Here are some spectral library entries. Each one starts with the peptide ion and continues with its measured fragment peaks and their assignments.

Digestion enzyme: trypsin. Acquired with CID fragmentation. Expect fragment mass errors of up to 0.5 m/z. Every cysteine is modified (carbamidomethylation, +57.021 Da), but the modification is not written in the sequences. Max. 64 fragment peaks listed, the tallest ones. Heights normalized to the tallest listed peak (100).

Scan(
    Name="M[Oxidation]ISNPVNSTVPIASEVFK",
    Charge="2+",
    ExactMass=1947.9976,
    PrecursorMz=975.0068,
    ms2=[
    (1489.4, 13),
    (1488.3, 22, "y(14) isotope"),
    (1487.3, 25, "y(14)"),
    (1430.3, 8),
    (1297.6, 10),
    (1293.2, 10),
    (1292.2, 16, "y(12) isotope"),
    (1291.3, 23, "y(12)"),
    (1177.3, 16, "y(11)"),
    (1126.9, 10),
    (1120.2, 10),
    (1119.4, 10),
    (1090.2, 18, "y(10)"),
    (1089.0, 12),
    (1060.2, 20, "b(10) isotope"),
    (1059.3, 30, "b(10)"),
    (1046.0, 9),
    (1043.2, 12, "b(10)-NH3 isotope"),
    (1042.1, 26, "b(10)-NH3"),
    (1041.1, 21, "b(10)-H2O"),
    (1007.1, 9),
    (990.1, 9),
    (989.3, 10, "y(9)"),
    (983.4, 13),
    (966.7, 15),
    (965.6, 12, "precursor-H2O 2+"),
    (963.0, 11),
    (961.9, 16),
    (958.9, 31),
    (957.7, 65),
    (956.8, 42),
    (955.9, 10),
    (953.2, 9),
    (952.1, 8),
    (951.3, 13),
    (948.9, 15),
    (947.9, 14),
    (945.2, 16),
    (944.2, 18),
    (943.4, 69),
    (941.9, 9),
    (939.1, 31),
    (931.0, 13),
    (926.9, 17),
    (925.8, 25),
    (916.9, 20),
    (913.0, 11),
    (909.4, 23),
    (904.7, 8),
    (896.1, 8),
    (892.2, 20),
    (891.2, 74),
    (890.2, 100, "y(8)"),
    (878.8, 9),
    (844.9, 8, "y(16) 2+"),
    (842.2, 11, "b(8)-NH3"),
    (823.6, 13),
    (787.4, 13),
    (773.1, 12),
    (772.1, 10, "b(7)"),
    (759.2, 8),
    (680.1, 8, "y(6)"),
    (658.0, 13, "b(6)"),
    (609.1, 11, "y(5)")
]
)
Estimated confidence: 99%

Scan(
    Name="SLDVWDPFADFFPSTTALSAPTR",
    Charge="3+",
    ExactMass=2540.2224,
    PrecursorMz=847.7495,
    ms2=[
    (1442.2, 15),
    (1441.2, 15),
    (1440.3, 23),
    (1131.3, 19),
    (1102.3, 12, "y(11) isotope"),
    (1101.3, 21, "y(11)"),
    (1076.3, 42),
    (1075.5, 42),
    (1074.7, 26),
    (1064.6, 16),
    (1063.8, 22, "y(19) 2+"),
    (1055.9, 16),
    (1050.5, 18),
    (1049.8, 77, "b(19) 2+"),
    (1049.0, 40),
    (1041.4, 11),
    (1040.4, 28, "b(19)-H2O 2+"),
    (1031.1, 12),
    (1006.8, 22),
    (1006.1, 33, "b(18) 2+"),
    (971.6, 16),
    (970.8, 36, "y(18) 2+"),
    (960.5, 15),
    (949.3, 17, "b(17) 2+"),
    (941.1, 54),
    (940.3, 64, "b(17)-H2O 2+"),
    (914.7, 16),
    (913.6, 100, "y(17) 2+"),
    (905.1, 29),
    (895.7, 12),
    (864.8, 16, "y(16) 2+"),
    (837.5, 27),
    (836.6, 15),
    (836.0, 19),
    (835.1, 28),
    (834.2, 24),
    (831.8, 18),
    (830.9, 44),
    (829.9, 48),
    (827.7, 11),
    (825.8, 14),
    (817.8, 17),
    (811.4, 12),
    (791.1, 12, "y(15) 2+"),
    (769.2, 18, "b(13) 2+"),
    (755.9, 19, "y(14) 2+"),
    (718.1, 11),
    (717.1, 20),
    (716.0, 27),
    (715.1, 12),
    (711.4, 16),
    (645.0, 20, "y(6) isotope"),
    (644.2, 51, "y(6)"),
    (624.9, 33, "y(12) 2+"),
    (602.0, 12, "b(5) isotope"),
    (601.1, 25, "b(5)"),
    (552.4, 13),
    (551.2, 59, "y(11) 2+"),
    (532.2, 29, "y(5) isotope"),
    (531.1, 71, "y(5)"),
    (445.1, 31, "y(4) isotope"),
    (444.1, 98, "y(4)"),
    (430.1, 13),
    (373.1, 57, "y(3)")
]
)
Estimated confidence: 99%